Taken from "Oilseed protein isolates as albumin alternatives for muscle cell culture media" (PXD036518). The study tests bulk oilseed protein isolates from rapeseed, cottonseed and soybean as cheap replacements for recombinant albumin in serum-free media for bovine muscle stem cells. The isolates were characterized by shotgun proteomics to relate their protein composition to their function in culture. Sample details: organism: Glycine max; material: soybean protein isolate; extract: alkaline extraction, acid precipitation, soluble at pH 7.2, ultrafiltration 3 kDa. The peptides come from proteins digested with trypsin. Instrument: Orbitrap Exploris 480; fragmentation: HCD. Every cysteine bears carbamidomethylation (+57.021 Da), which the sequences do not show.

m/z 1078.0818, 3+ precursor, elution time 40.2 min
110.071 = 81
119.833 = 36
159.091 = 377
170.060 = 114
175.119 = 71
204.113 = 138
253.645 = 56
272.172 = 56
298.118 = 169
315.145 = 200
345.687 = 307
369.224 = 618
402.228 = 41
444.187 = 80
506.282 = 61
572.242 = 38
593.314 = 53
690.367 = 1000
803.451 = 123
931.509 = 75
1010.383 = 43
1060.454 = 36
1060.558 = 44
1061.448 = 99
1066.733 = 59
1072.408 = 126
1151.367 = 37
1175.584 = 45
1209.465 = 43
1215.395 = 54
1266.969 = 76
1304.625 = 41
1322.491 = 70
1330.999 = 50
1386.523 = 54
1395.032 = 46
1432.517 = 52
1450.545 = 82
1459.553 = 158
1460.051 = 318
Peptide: WQEQQDEDEDEDEDDEDEQIPSHPPR plus a sodium ion in place of a proton (+21.982 Da), site not determined
Reliability: 0.90
Source protein: Glycinin G4 (GY4, P02858)
Observed mass: 3231.224 Da
Explained peaks:
| m/z | ion |
|---|---|
| 690.367 | y6 |
| 369.224 | y3 |
| 159.091 | immonium W |
| 1460.051 | y24++ 13C |
| 345.687 | y6++ |
| 315.145 | b2 |
| 298.118 | b2-NH3 |
| 1459.553 | y24++ |
| 1072.408 | parent-NH3+++ |
| 803.451 | y7 |
| 1450.545 | y24-H2O++ |
| 110.071 | immonium H |
| 444.187 | b3 |
| 1266.969 | y21++ |
| 931.509 | y8 |
| 175.119 | y1 |
| 1322.491 | y22-NH3++ |
| 506.282 | y4 |
| 253.645 | y4++ |
| 272.172 | y2 |
| 1386.523 | y23-NH3++ |
| 593.314 | y5 |
| 1432.517 | b23++ |
| 1330.999 | y22++ |
| 1395.032 | y23++ |
| 1175.584 | y10 |
| 1060.558 | y9 |
| 1209.465 | y20++ |
| 402.228 | y7++ |
| 1304.625 | y11 |
| 572.242 | b4 |